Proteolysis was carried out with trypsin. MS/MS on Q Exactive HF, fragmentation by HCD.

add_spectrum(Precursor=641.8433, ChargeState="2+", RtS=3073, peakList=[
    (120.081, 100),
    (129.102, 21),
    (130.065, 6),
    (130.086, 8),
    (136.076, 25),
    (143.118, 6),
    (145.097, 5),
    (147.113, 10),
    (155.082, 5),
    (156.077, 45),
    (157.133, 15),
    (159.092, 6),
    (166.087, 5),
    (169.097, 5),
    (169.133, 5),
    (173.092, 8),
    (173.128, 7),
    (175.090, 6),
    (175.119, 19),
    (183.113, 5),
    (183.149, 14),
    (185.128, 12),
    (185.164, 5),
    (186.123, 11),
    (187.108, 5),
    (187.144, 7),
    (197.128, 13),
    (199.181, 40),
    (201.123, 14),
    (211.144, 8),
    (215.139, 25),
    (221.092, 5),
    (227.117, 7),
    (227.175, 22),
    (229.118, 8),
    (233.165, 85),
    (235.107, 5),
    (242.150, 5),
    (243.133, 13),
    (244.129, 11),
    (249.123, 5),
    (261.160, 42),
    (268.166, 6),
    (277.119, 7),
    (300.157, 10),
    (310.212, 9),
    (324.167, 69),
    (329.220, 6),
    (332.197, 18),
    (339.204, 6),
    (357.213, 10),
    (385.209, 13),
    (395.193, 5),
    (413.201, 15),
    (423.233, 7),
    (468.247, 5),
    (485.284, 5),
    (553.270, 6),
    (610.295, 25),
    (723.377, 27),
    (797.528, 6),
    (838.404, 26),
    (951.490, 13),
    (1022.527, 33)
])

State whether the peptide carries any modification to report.
Modifications to report: none.

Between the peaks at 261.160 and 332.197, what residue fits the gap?
The residue matching the gap of 71.037 is alanine (A), residue mass 71.037.

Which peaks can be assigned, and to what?
120.081 imm. F, 175.119 y1, 233.165 a2, 261.160 b2, 300.157 ALD internal, 332.197 b3, 553.270 y5, 610.295 y6, 723.377 y7, 838.404 y8, 951.490 y9, 1022.527 y10

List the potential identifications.
FIALDLGGSSFR (prob. 0.99)

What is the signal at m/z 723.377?
m/z 723.377 is labelled y7, which refers to the last 7 residues (LGGSSFR), charge 1+.

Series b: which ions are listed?
b2 and b3.